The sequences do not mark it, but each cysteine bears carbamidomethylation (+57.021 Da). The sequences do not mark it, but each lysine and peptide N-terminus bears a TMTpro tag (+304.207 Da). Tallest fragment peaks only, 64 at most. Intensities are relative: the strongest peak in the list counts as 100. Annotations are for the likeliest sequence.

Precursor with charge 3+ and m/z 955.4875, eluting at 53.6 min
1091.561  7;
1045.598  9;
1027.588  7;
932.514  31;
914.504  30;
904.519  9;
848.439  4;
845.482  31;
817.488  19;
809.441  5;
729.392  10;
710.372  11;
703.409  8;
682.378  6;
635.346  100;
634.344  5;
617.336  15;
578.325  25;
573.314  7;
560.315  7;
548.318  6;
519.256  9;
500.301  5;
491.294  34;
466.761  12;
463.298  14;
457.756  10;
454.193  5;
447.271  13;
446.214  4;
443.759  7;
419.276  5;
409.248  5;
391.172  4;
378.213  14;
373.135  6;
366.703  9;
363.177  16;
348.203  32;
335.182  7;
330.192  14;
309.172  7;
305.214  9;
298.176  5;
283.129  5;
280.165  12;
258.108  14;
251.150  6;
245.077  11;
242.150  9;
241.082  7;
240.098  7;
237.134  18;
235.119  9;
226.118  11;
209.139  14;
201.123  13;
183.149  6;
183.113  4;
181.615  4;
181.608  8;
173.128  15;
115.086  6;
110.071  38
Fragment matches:
  635.346 b3
  110.071 imm. H
  491.294 b1
  348.203 HPL internal
  932.514 b6
  845.482 b5
  914.504 b6-H2O
  578.325 b2
  817.488 a5
  237.134 HV internal
  363.177 PQH internal
  617.336 b3-H2O
  173.128 LS-CO internal
  463.298 a1
  258.108 QE internal
  209.139 HV-CO internal
  201.123 LS internal
  447.271 PLHV internal
  280.165 PLS-H2O internal
  226.118 QP internal
  245.077 DE internal
  710.372 PQHPLH internal
  729.392 y6
  305.214 intact tag
  235.119 HP internal
  904.519 a6
  1045.598 b7
  242.150 LQ internal
  519.256 y4
  573.314 PQHPL internal
  1091.561 y9
  240.098 QE-H2O internal
  560.315 b2-H2O
  1027.588 b7-H2O
  373.135 DEQ internal
  251.150 LH internal
  548.318 PLHVT internal
  283.129 y2
  298.176 PLS internal
  183.113 LS-H2O internal
  848.439 y7-H2O
Best candidate: WSGPLSLQEVDEQPQHPLHVTY, high
Mods: only the fixed ones
Calculated monoisotopic mass: 2863.4465 Da
Intensity explained: 80%
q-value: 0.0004
Peptide ends: one end was not made by the enzyme
Stretches of unproven order: P4-L5, Q8-Q13, P14-H16, P17-L18, H19-V20, T21-Y22

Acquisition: The biological source of the sample is Homo sapiens. Experimental condition: material: Merkel cell carcinoma cells. Proteins were cut into peptides with trypsin. The measurements used Orbitrap Eclipse as the mass spectrometer and HCD for fragmentation.